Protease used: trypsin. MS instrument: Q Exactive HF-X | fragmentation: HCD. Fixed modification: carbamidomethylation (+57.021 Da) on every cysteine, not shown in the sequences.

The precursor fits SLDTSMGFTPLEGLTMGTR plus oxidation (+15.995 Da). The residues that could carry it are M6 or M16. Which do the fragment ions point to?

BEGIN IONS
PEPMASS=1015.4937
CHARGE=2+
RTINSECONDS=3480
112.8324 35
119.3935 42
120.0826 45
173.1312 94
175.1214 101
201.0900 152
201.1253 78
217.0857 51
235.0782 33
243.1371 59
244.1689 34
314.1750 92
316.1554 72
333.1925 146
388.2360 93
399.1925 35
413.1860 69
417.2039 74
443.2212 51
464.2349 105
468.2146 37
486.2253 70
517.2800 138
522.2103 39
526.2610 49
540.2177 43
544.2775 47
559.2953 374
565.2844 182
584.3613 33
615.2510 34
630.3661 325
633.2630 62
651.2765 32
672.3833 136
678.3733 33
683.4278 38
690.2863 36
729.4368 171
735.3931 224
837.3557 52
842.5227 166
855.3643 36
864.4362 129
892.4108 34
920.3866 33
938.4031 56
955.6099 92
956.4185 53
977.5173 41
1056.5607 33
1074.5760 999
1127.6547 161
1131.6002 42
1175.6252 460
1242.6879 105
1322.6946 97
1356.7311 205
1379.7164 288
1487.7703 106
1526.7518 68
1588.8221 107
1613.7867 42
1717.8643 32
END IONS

What is seen for y(10) at 1074.5760, y(11) at 1175.6252 and y(13) at 1379.7164 fits M6 and does not fit M16. Site: M6. Peptide: SLDTSM(+15.99)GFTPLEGLTMGTR.

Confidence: 99%
Interpreted peaks:
175.1214,y(1)
333.1925,y(3)
464.2349,y(4)
565.2844,y(5)
678.3733,y(6)
735.3931,y(7)
864.4362,y(8)
977.5173,y(9)
1074.5760,y(10)
1175.6252,y(11)
1322.6946,y(12)
1379.7164,y(13)
1526.7518,y(14)
1613.7867,y(15)
201.1253,b(2)
316.1554,b(3)
417.2039,b(4)
651.2765,b(6)
855.3643,b(8)
956.4185,b(9)
1056.5607,y(10)-H2O
399.1925,b(4)-H2O
486.2253,b(5)-H2O
633.2630,b(6)-H2O
690.2863,b(7)-H2O
837.3557,b(8)-H2O
892.4108,b(9)-CH4SO
938.4031,b(9)-H2O
173.1312,a(2)
217.0857,int(DT)
235.0782,int(SM(+15.99))
243.1371,int(LE)
120.0826,imm. F
Looks chimeric with: AEIETMNDGDILVLENVR/2 at m/z 1016.02, with b(2) 201.0900, b(3) 314.1750, y(3) 388.2360, b(4) 443.2212, y(4) 517.2800, y(5) 630.3661, y(6) 729.4368, y(7) 842.5227, y(8) 955.6099, y(10) 1127.6547, y(11) 1242.6879, y(12) 1356.7311, y(13) 1487.7703, y(14) 1588.8221, y(15) 1717.8643